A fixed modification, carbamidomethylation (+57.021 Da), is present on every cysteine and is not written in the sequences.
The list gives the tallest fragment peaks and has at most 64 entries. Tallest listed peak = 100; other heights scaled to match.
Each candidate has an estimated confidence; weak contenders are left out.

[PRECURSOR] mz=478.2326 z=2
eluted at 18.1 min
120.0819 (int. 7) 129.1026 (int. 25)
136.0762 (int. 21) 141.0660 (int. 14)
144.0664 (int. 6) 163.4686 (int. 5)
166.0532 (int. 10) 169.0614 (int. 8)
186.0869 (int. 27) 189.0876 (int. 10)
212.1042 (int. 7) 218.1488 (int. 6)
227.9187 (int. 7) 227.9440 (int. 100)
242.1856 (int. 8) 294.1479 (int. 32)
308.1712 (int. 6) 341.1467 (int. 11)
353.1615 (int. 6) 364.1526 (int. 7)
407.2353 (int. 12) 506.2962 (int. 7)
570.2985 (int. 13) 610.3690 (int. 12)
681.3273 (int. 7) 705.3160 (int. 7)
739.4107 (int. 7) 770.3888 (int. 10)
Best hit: ANAEYIKM(ox)
How sure: very high
Mods: oxidation on M8 | Mass error: +2.7 ppm | Intensity explained: 39% | Cleavages seen: 5 of 7 | Peptide ends: one end was not made by the enzyme
Marked peaks:
ion	m/z
Y immonium	136.0762
y1	166.0532
b2-17	169.0614
b2	186.0869
y2	294.1479
int AEY	364.1526
y3	407.2353
y4-64	506.2962
y4	570.2985
y5-18	681.3273
y6	770.3888

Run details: Organisms in this study: Mus musculus and Heterocephalus glaber. The study asks how naked mole-rat hearts handle glycogen under anoxia and whether amylase protein is present in naked mole-rat and mouse organs. Heart, liver and brain homogenates from both species were separated by SDS-PAGE, and bands in the expected amylase size ranges were excised and analysed by proteomics to verify amylase. The sample: extract: in-gel tryptic digest. The digest was prepared with trypsin. The instrument was Orbitrap Exploris 480, and the fragmentation method was HCD.